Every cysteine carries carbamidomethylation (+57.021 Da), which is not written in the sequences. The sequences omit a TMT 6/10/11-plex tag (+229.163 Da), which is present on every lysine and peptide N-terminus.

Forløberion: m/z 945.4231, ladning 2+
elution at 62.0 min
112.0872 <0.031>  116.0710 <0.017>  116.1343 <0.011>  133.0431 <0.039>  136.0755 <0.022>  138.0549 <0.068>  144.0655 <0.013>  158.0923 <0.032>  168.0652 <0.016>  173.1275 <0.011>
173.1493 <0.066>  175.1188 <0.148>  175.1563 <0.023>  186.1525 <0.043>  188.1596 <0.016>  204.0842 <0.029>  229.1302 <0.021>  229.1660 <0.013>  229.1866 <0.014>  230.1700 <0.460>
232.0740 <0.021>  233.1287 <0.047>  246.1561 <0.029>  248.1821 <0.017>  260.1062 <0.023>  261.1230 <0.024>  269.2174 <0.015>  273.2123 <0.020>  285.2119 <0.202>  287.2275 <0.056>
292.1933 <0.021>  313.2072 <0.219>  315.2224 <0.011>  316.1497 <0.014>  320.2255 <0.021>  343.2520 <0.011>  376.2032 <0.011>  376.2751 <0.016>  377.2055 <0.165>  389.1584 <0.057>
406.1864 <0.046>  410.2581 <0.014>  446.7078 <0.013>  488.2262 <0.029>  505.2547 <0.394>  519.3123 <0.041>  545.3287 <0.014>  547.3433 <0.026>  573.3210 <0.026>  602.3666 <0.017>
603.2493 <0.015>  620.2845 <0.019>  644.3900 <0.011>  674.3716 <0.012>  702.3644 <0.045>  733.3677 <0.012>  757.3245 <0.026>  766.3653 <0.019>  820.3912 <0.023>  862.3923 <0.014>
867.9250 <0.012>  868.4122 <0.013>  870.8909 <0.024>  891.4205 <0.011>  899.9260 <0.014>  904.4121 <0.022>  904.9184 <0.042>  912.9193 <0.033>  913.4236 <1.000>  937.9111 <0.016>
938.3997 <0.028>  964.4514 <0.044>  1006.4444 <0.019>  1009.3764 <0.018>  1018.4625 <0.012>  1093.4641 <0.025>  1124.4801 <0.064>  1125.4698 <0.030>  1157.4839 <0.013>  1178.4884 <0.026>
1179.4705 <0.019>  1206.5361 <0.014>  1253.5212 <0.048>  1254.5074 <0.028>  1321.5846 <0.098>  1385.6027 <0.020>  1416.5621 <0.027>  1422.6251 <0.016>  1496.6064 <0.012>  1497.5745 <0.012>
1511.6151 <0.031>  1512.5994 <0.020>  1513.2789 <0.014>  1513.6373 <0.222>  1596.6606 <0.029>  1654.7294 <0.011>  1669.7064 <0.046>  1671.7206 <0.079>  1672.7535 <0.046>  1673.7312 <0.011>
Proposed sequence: M(ox)PYECGSSLDVCAR
Confidence: 99%
Mods: oxidation on M1
Precursor error: -0.2 ppm
Share of listed intensity explained: 63%
Bonds covered: 11 of 13
Observed mass: 1888.832 Da
Stretches of unproven order: P2-Y3, G6-S7
Peak assignments: 175.12: y(1), 246.16: y(2), 406.19: y(3), 505.25: y(4), 620.28: y(5), 733.37: y(6), 820.39: y(7), 964.45: y(9), 1124.48: y(10), 1253.52: y(11), 1513.64: y(13), 757.32: y(13)²⁺, 377.21: b(1), 766.37: b(4), 1157.48: b(8), 1385.60: b(10), 158.09: y(1)-NH3, 229.13: y(2)-NH3, 389.16: y(3)-NH3, 488.23: y(4)-NH3, 603.25: y(5)-NH3, 1496.61: y(13)-NH3, 410.26: b(2)-CH4SO, 573.32: b(3)-CH4SO, 702.36: b(4)-CH4SO, 862.39: b(5)-CH4SO, 1006.44: b(7)-CH4SO, 1321.58: b(10)-CH4SO, 913.42: precursor-CH4SO²⁺, 316.15: SLD internal, 112.09: imm R-NH3, 133.04: imm C(cam), 136.08: imm Y, 230.17: intact tag

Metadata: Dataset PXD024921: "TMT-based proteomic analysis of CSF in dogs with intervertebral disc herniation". Sample organism: Canis lupus familiaris. Conditions of this sample: material: cerebrospinal fluid; multiplexed groups: intervertebral disc herniation and healthy control, with pooled internal standard. Protein digestion was performed with trypsin. Instrument of acquisition: Q Exactive Plus.